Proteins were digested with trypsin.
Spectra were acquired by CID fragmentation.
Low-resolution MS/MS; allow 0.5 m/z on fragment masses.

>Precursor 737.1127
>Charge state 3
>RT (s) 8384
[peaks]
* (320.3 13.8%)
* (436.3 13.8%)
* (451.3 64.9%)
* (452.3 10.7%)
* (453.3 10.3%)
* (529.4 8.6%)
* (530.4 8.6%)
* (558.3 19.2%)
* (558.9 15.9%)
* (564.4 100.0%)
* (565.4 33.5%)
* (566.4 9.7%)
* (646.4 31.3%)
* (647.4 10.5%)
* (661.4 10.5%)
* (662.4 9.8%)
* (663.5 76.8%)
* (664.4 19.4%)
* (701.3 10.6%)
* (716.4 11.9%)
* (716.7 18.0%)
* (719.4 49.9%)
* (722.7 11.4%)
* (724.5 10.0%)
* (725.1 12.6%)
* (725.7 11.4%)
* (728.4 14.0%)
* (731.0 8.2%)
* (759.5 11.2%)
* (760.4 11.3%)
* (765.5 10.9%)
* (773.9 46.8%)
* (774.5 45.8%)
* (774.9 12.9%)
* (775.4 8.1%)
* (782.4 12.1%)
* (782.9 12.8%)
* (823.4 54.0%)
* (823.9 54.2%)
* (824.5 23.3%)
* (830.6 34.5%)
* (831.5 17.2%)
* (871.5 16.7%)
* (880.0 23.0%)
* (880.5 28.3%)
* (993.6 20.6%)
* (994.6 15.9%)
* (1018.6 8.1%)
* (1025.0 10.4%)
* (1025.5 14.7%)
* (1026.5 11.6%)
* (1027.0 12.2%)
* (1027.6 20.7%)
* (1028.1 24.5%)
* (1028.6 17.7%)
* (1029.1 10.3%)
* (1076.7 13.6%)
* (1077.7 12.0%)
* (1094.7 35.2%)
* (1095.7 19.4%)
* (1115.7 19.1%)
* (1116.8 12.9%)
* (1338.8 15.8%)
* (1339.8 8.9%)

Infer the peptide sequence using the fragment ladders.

The precursor has m/z 737.1127 and charge 3+, which gives a neutral mass of 2208.316 Da.

Beginning at water plus a proton (19.018), read the y ions from the C-terminus:
y1 451.3: +432.3 = K(+304.21)
y2 564.4: +113.1 = L/I
y3 663.5: +99.1 = V
y5 871.5: +208.0 = a gap (could be A + H, in either order)
y6 1018.6: +147.1 = F
y7 1115.7: +97.1 = P
Going from the last y ion to the whole peptide (MH+): 1093.6 = a stretch of undetermined residues

b ions: N-terminus first, starting mass one proton (1.007):
b(n) 646.4: +645.4 = a stretch of undetermined residues
b(n) 759.5: +113.1 = L/I
b(n) 830.6: +71.1 = A
b(n) 993.6: +163.0 = Y
b(n) 1094.7: +101.1 = T
b(n) 1338.8: +244.1 = a gap (could be D + E, or F + P, or L/I + M, or M(+15.99) + P, in either order)

Result: [gap 645.4]LAYTPF[gap 208.0]VLK(+304.21), incomplete where a mass is shown. Leu and Ile weigh the same, so both are written L.

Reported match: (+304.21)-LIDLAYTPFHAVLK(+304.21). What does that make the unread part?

645.4 = (+304.21)-LID (calculated 645.402)
208.0 = HA (calculated 208.096)
Peptide mass: 2208.317 Da (calculated).

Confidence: confident, 99%
Fragment ions:
436.3  y5++
451.3  y1+
452.3  y1+ M+1
558.3  y7++
564.4  y2+
565.4  y2+ M+1
646.4  b3+
647.4  b3+ M+1
663.5  y3+
664.4  y3+ M+1
759.5  b4+
773.9  b11++
782.4  y11++
823.9  b12++
830.6  b5+
831.5  b5+ M+1
871.5  y5+
880.0  b13++
993.6  b6+
994.6  b6+ M+1
1018.6  y6+
1076.7  b7-H2O+
1094.7  b7+
1095.7  b7+ M+1
1115.7  y7+
1116.8  y7+ M+1
1338.8  b9+
1339.8  b9+ M+1